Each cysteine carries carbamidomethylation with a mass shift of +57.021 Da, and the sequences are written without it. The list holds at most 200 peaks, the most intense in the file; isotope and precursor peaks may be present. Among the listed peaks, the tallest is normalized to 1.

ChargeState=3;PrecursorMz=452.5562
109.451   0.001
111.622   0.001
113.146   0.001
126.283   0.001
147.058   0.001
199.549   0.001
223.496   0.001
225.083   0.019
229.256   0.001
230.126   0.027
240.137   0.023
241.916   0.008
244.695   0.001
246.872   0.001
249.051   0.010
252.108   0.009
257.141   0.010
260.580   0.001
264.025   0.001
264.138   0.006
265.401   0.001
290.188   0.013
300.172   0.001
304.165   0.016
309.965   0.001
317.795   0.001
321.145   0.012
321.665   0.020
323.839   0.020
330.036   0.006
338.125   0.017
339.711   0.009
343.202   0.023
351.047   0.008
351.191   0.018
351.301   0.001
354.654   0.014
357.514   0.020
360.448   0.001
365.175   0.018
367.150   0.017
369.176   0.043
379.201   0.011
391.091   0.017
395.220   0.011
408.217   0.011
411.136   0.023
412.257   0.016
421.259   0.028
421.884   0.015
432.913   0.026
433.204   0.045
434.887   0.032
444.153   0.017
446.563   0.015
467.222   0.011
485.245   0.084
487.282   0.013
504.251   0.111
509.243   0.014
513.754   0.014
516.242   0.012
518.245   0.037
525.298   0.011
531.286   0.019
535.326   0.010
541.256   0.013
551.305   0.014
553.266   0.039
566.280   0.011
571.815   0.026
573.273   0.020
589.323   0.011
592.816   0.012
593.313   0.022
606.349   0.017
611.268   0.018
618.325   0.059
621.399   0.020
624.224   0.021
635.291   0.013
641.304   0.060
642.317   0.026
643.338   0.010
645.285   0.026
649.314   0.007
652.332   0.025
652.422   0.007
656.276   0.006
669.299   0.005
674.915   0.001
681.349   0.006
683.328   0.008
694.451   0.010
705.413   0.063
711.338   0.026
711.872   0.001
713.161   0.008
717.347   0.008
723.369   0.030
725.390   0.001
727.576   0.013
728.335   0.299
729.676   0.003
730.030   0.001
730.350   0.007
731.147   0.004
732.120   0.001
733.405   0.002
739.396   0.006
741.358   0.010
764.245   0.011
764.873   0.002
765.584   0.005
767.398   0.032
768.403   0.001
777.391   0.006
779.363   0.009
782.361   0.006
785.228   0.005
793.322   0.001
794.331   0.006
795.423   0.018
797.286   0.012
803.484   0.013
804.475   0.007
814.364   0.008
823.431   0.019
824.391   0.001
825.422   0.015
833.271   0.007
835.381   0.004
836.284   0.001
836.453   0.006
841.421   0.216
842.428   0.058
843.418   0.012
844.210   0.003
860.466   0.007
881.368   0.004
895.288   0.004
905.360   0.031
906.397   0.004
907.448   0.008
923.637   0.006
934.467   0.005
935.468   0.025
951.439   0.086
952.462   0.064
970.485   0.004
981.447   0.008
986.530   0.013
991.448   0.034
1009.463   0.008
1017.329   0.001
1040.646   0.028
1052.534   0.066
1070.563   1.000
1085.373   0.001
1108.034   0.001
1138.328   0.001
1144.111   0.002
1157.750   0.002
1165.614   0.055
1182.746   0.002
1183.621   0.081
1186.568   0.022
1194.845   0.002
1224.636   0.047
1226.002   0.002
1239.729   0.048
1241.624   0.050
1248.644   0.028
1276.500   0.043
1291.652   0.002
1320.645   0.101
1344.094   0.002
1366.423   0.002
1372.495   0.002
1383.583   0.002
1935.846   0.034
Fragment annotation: y6 at 728.335; y7 at 841.421; y4 at 504.251; y8(2+) at 485.245; y10 at 1183.621; y9-H2O at 1052.534; y8-NH3 at 952.462; y5 at 641.304; y7 iso1 at 842.428; y10-H2O at 1165.614; y3 at 433.204; b4-H2O at 369.176; b10-NH3(2+) at 518.245; LTQ internal at 343.202; y9(3+) at 357.514; y2 at 304.165; prec-H2O(3+) at 446.563; y7-NH3 at 824.391
Rank 1: DGLTQLSHAEER (almost certain)
Modified residues: none
Elemental formula: C55H90N18O22
Calculated mass: 1354.6477 Da
Mass error: -0.7 ppm
Backbone bonds with an ion: 9 of 11
Measured neutral mass: 1354.647 Da

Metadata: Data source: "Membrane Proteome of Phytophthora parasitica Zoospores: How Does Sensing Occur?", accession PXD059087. The sample comes from Phytophthora nicotianae. Proteolysis: trypsin. MS/MS acquired on timsTOF Pro.